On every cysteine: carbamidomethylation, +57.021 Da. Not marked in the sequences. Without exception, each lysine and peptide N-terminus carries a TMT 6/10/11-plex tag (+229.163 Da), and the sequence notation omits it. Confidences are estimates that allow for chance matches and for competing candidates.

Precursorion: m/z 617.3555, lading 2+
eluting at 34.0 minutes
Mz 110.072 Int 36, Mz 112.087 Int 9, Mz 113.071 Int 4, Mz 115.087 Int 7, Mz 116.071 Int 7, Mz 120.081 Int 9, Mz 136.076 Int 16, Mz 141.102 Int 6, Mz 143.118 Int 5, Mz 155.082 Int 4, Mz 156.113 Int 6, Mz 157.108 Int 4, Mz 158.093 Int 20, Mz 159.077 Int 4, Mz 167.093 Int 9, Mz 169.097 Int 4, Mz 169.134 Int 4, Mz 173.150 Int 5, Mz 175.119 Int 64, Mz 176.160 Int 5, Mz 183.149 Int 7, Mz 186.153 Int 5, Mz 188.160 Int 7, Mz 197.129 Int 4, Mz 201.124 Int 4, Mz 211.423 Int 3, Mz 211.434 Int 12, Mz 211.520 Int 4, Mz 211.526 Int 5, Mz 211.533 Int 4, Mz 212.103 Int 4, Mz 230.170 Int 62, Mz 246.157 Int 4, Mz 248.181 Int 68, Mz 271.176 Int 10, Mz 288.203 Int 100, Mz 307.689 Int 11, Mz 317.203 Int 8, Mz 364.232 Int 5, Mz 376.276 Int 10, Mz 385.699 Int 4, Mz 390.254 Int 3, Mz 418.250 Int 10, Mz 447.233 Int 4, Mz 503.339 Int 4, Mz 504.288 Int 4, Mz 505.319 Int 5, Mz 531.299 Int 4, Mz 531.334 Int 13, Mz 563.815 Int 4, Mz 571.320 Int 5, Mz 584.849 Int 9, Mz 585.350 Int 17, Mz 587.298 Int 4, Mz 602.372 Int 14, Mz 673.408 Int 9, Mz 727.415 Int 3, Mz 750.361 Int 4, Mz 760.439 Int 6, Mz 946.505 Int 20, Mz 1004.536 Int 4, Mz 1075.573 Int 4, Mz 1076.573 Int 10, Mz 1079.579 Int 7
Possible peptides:
#1 STLAASADLR (99%)
Mods: only the fixed ones | Backbone bonds with an ion: 8 of 9 | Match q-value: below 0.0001 | Protein: ATP synthase subunit delta (atpH, Q31RF2) | Position in protein: 37-46 | Protein's organism: Synechococcus elongatus | Order not fixed by the main ion series: A7-D8
Assigned peaks: [(288.203, "y2"), (175.119, "y1"), (230.170, "cleaved tag"), (158.093, "y1-NH3"), (946.505, "b8"), (602.372, "b4"), (531.334, "b3"), (418.250, "b2"), (271.176, "y2-NH3"), (112.087, "immonium R-NH3"), (673.408, "b5"), (317.203, "b1"), (760.439, "b6"), (503.339, "a3"), (157.108, "y1-H2O"), (390.254, "a2")]

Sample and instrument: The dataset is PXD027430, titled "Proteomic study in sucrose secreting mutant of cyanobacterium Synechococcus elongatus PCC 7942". The biological material was derived from Synechococcus elongatus PCC 7942 = FACHB-805. Protein cleavage by trypsin. Acquisition instrument: Q Exactive HF.